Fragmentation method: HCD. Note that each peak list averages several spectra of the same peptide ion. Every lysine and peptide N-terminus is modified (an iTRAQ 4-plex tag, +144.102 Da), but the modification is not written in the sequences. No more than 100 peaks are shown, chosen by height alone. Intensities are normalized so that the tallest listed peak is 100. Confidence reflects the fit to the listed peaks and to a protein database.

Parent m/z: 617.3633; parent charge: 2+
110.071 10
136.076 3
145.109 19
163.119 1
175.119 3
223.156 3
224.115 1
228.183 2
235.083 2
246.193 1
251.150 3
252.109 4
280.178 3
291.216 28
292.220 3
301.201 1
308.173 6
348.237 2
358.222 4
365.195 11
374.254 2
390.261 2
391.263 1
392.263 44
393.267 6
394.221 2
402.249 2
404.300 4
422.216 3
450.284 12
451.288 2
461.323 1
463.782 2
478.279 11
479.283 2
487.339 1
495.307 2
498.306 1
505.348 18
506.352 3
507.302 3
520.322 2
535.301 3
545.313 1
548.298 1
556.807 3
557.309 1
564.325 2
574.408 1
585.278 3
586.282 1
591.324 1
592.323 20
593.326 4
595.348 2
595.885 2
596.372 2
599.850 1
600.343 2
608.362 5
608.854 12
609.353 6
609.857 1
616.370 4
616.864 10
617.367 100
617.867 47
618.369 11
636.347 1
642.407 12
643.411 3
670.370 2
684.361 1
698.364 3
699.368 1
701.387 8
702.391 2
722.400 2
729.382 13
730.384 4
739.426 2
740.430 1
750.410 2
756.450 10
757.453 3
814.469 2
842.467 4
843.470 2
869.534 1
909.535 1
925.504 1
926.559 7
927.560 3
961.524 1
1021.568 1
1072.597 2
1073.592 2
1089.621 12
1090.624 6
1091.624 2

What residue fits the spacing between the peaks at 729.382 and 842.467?
The spacing comes out at 113.085. That corresponds to leucine or isoleucine (L/I), residue mass 113.084.

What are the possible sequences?
1. YGINHITK | confident, 99%

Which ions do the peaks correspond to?
110.071 -> imm. H | 136.076 -> imm. Y | 145.109 -> intact tag | 223.156 -> HI-CO internal | 224.115 -> NH-CO internal | 251.150 -> HI internal | 252.109 -> NH internal | 280.178 -> a1 | 291.216 -> y1 | 292.220 -> y1 M+1 | 308.173 -> b1 | 365.195 -> b2 | 374.254 -> y2-H2O | 392.263 -> y2 | 393.267 -> y2 M+1 | 422.216 -> GINH internal | 450.284 -> a3 | 451.288 -> a3 M+1 | 463.782 -> y7²⁺ | 478.279 -> b3 | 479.283 -> b3 M+1 | 487.339 -> y3-H2O | 505.348 -> y3 | 506.352 -> y3 M+1 | 564.325 -> a4 | 592.323 -> b4 | 593.326 -> b4 M+1 | 608.362 -> prec-H2O²⁺ | 608.854 -> prec-NH3²⁺ | 609.353 -> prec-NH3²⁺ M+1 | 609.857 -> prec-NH3²⁺ M+2 | 617.367 -> prec²⁺ | 617.867 -> prec²⁺ M+1 | 618.369 -> prec²⁺ M+2 | 642.407 -> y4 | 643.411 -> y4 M+1 | 701.387 -> a5 | 702.391 -> a5 M+1 | 729.382 -> b5 | 730.384 -> b5 M+1 | 739.426 -> y5-NH3 | 740.430 -> y5-NH3 M+1 | 756.450 -> y5 | 757.453 -> y5 M+1 | 814.469 -> a6 | 842.467 -> b6 | 843.470 -> b6 M+1 | 869.534 -> y6 | 909.535 -> y7-NH3 | 925.504 -> b7-H2O | 926.559 -> y7 | 927.560 -> y7 M+1

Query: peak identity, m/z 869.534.
The peak at m/z 869.534 is assigned to y6, which represents the last 6 residues (INHITK), charge 1+.